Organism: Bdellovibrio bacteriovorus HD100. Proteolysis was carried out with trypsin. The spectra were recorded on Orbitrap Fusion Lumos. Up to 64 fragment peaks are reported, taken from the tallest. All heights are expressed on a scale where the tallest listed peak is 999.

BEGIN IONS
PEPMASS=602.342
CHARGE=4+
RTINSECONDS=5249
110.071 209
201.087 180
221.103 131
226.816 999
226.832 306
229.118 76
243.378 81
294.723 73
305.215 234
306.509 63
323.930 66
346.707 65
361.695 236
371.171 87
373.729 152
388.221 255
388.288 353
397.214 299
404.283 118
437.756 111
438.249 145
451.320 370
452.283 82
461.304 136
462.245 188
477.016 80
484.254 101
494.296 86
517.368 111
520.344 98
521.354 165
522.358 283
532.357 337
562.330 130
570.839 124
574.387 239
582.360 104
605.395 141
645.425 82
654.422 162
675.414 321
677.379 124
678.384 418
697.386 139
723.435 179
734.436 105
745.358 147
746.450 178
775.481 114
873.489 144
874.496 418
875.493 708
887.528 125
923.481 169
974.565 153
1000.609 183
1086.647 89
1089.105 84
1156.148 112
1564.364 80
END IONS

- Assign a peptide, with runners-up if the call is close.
  [TMTpro]-VIGAQGGLPWSLPEDMK[TMTpro]
Certainty: 90%
Competing matches: n/a

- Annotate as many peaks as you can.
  [(451.32, "y1"), (582.36, "y2"), (697.39, "y3"), (923.48, "y5"), (462.25, "y5(2+)"), (404.28, "b1"), (517.37, "b2"), (574.39, "b3"), (645.43, "b4"), (887.53, "b7"), (1000.61, "b8"), (305.22, "tag ion")]

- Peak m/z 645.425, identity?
  That's b4 at m/z 645.425, in other words the first 4 residues (VIGA), charge 1+.

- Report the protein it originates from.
  Dihydrofolate reductase (folA, Q6MID1), residues 14 to 30.